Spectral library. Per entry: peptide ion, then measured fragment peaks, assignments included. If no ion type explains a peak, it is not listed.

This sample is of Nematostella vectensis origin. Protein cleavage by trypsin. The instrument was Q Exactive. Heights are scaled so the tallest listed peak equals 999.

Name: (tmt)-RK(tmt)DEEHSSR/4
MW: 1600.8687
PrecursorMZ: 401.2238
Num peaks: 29
102.055 52 Imm-E
110.071 335 Imm-H
112.087 43 Imm-R-17
158.092 52 y1-17
175.119 170 y1
225.097 19 int. HS
230.170 61 intact tag
245.124 20 y2-17
262.150 66 y2
349.182 275 y3
468.229 45 y4-18
486.241 248 y4
597.272 53 y5-18
615.282 44 y5
715.533 82 a2
726.315 74 y6-18
744.325 185 y6
841.527 114 b3-17
858.554 999 b3
959.602 48 a4
970.570 76 b4-17
987.595 91 b4
1088.644 187 a5
1099.613 86 b5-17
1116.639 131 b5
1225.703 122 a6
1253.698 69 b6
1322.718 20 b7-18
1340.733 23 b7
Confidence: 99%

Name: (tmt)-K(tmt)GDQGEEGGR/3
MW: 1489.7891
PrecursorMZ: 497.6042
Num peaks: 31
102.055 69 Imm-E
112.087 170 Imm-R-17
158.092 257 y1-17
175.119 250 y1
187.071 22 int. GE
215.113 61 y2-17
230.170 209 intact tag
272.135 77 y3-17
289.161 333 y3
400.193 20 y4-18
418.204 178 y4
547.245 27 y5
559.432 117 a1
587.427 56 b1
601.823 251 b7(2+)
604.267 119 y6
644.447 34 b2
714.315 76 y7-18
715.298 145 y7-17
732.325 379 y7
759.475 999 b3
847.354 22 y8
859.537 35 a4
887.533 94 b4
904.373 115 y9
944.555 151 b5
1045.601 195 a6
1073.597 396 b6
1241.649 22 b8-18
1259.661 164 b8
1298.678 20 b9-18
Confidence: 99%

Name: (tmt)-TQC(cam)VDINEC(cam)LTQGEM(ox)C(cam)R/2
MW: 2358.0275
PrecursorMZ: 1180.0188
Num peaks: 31
112.087 107 Imm-R-17
133.043 77 Imm-C(cam)
158.092 96 y1-17
175.118 390 y1
230.169 815 intact tag
303.221 244 a1
318.122 162 y2-17
331.216 511 b1
335.148 169 y2
418.185 222 y3-64
431.280 106 a2
441.264 79 b2-18
459.275 400 b2
482.184 70 y3
591.310 221 a3
604.248 162 y5-64
619.305 409 b3
668.246 46 y5
690.378 166 a4
718.372 237 b4
732.306 85 y6-64
833.402 999 b5
946.490 208 b6
1060.527 143 b7
1106.468 148 y9-64
1148.018 523 precursor-64(2+)
1189.567 164 b8
1235.510 55 y10-64
1462.640 298 y12-64
1577.664 110 y13-64
1676.736 42 y14-64
Confidence: 99%

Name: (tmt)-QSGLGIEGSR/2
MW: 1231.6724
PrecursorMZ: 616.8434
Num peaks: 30
102.055 95 Imm-E
112.087 192 Imm-R-17
143.117 45 int. GL-28
157.108 47 y1-18
158.092 348 y1-17
171.112 43 int. GL
175.118 737 y1
230.169 999 intact tag
245.123 141 y2-17
262.150 45 y2
302.145 188 y3-17
315.164 48 int. SGLG
319.171 717 y3
330.232 266 a1
358.227 432 b1
417.265 51 a2
431.187 92 y4-17
445.259 142 b2
448.213 69 y4
502.281 219 b3
672.385 753 b5
731.403 56 y7
757.474 147 a6
785.468 361 b6
788.422 170 y8
857.444 39 y9-18
875.454 489 y9
886.516 75 a7
914.511 373 b7
971.532 100 b8
Confidence: 99%